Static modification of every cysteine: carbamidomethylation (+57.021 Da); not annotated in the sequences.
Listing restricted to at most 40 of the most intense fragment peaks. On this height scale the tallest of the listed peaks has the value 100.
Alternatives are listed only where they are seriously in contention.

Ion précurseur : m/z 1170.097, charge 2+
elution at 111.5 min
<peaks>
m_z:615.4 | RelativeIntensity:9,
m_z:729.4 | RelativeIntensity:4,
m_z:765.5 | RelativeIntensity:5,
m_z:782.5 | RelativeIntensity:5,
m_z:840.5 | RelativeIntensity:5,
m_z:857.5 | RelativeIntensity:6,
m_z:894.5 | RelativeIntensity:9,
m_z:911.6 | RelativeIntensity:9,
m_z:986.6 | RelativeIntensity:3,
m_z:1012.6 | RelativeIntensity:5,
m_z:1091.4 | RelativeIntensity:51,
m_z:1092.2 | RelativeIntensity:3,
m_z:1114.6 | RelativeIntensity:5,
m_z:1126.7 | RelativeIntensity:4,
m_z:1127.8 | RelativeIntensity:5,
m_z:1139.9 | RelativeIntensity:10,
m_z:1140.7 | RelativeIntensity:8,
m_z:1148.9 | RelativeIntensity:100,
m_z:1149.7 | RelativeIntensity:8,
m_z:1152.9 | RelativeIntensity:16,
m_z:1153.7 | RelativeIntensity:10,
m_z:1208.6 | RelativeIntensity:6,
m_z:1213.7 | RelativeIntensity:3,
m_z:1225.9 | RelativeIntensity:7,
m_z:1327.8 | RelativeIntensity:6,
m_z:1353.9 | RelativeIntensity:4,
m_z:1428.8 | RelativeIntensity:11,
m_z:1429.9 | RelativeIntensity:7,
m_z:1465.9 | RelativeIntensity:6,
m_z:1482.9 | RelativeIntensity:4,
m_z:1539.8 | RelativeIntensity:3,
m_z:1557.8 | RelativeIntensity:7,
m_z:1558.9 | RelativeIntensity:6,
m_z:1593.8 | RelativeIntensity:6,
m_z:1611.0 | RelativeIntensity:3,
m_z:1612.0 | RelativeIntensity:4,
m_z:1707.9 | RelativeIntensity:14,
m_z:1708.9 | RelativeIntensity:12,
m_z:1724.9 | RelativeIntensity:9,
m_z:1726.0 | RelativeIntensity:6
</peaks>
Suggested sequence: [Carbamyl]-DIQRLIETGGVQEQNPEELK
Match probability: 85%
Alternatives: none found
Modified residues: carbamylation on the N-terminus
Chemical formula: C98H163N29O37
Bonds covered: 10 of 19
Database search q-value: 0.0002
Species: Bacillus subtilis
Residues whose order the peaks leave open: I2-I6, P16-K20
Peak identities: 615.4 = y5; 729.4 = y6; 857.5 = y7; 986.6 = y8; 1114.6 = y9; 1213.7 = y10; 1327.8 = y12; 1428.8 = y13; 1557.8 = y14; 1091.4 = y19 2+; 782.5 = b6; 911.6 = b7; 1012.6 = b8; 1126.7 = b10; 1225.9 = b11; 1353.9 = b12; 1482.9 = b13; 1611.0 = b14; 1724.9 = b15; 840.5 = y7-NH3; 1539.8 = y14-H2O; 765.5 = b6-NH3; 894.5 = b7-NH3; 1208.6 = b11-NH3; 1465.9 = b13-NH3; 1593.8 = b14-NH3; 1707.9 = b15-NH3; 1429.9 = y13 iso1; 1558.9 = y14 iso1; 1708.9 = b15-NH3 iso1; 1726.0 = b15 iso1

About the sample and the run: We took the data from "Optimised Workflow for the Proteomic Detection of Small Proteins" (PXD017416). Sample: Bacillus subtilis subsp. subtilis str. 168. Experimental condition: strain: 168 trp+; material: cells; extract: Lys-C digest; method: LTQ Orbitrap Elite, CID. Which fragmentation method? CID. MS2 resolution: low (0.5 m/z tolerance).